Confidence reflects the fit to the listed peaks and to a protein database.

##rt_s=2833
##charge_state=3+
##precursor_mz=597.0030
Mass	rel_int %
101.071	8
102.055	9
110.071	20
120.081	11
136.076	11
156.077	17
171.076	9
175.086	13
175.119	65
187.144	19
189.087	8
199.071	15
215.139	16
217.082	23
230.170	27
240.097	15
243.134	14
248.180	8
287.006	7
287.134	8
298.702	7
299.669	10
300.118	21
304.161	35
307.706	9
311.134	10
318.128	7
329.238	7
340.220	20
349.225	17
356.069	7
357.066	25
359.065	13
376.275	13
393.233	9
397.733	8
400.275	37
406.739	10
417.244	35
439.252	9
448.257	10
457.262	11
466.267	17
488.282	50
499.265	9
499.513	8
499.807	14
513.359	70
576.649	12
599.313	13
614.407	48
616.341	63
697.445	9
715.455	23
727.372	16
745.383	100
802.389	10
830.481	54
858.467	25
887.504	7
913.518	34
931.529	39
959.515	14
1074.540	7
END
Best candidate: [TMT6plex]-GLLTTDTLEQAIER, probability 99%
Formula: C74[13C]4H134N19[15N]O27
Theoretical neutral mass: 1787.9832 Da
Mass error: +2.2 ppm
Matched intensity: 71%
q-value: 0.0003
Observed mass: 1787.987 Da
Fragment matches: 101.071 -> imm. Q, 102.055 -> imm. E, 175.119 -> y1, 187.144 -> int(LT-CO), 189.087 -> int(TD-CO), 199.071 -> int(TD-H2O), 215.139 -> int(LT), 217.082 -> int(TD), 230.170 -> whole tag, 243.134 -> int(LE), 287.134 -> y2-NH3, 299.669 -> y5-H2O++, 300.118 -> int(TTD-H2O), 304.161 -> y2, 318.128 -> int(TTD), 400.275 -> b2, 417.244 -> y3, 488.282 -> y4, 513.359 -> b3, 599.313 -> y5-NH3, 614.407 -> b4, 616.341 -> y5, 697.445 -> b5-H2O, 715.455 -> b5, 727.372 -> y6-H2O, 745.383 -> y6, 830.481 -> b6, 858.467 -> y7, 913.518 -> b7-H2O, 931.529 -> b7, 959.515 -> y8, 1074.540 -> y9

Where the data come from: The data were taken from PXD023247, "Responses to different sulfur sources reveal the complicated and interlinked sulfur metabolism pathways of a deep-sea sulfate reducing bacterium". The sample was taken from Oceanidesulfovibrio marinus. Conditions of this sample: run type: fraction series; strain: CS1; material: cells. Digestion: trypsin. Tandem mass spectra were obtained on Q Exactive Plus by means of HCD fragmentation.